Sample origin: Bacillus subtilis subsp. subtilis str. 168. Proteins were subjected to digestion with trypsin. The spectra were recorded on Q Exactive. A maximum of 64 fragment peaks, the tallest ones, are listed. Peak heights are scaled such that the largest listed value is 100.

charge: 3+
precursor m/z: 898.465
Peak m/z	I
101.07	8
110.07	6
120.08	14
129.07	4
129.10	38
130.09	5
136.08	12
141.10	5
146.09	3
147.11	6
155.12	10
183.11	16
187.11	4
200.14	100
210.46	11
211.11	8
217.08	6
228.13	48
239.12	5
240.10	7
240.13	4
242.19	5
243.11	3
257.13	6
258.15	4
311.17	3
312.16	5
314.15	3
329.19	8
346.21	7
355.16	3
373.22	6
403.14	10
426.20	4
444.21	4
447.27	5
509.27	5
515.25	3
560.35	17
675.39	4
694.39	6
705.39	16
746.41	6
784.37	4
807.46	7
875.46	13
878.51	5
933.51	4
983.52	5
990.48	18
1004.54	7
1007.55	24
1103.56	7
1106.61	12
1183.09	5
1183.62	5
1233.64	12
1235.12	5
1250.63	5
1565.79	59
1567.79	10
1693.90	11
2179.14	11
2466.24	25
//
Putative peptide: NLTDADVSALKPFAFIDEADISGRK (99%)
PTMs: none; Protein: Aminomethyltransferase (gcvT, P54378); Location: 157-181; Protein's organism: Bacillus subtilis; Neutral mass: 2692.373 Da; Stretches of unproven order: N1-L2, D6-L10, P12-A14, S22-R24
Explained peaks:
147.11: y1
447.27: y4
560.35: y5
675.39: y6
746.41: y7
875.46: y8
990.48: y9
1103.56: y10
1250.63: y11
1565.79: y14
1693.90: y15
2179.14: y20
1183.09: y22(2+)
2466.24: y23
1233.64: y23(2+)
228.13: b2
329.19: b3
444.21: b4
515.25: b5
129.10: y1-H2O
130.09: y1-NH3
211.11: b2-NH3
311.17: b3-H2O
312.16: b3-NH3
426.20: b4-H2O
200.14: a2
187.11: int. VS
217.08: int. TD
240.13: int. VSA-H2O
242.19: int. LK
258.15: int. VSA
403.14: int. TDAD
120.08: imm(F)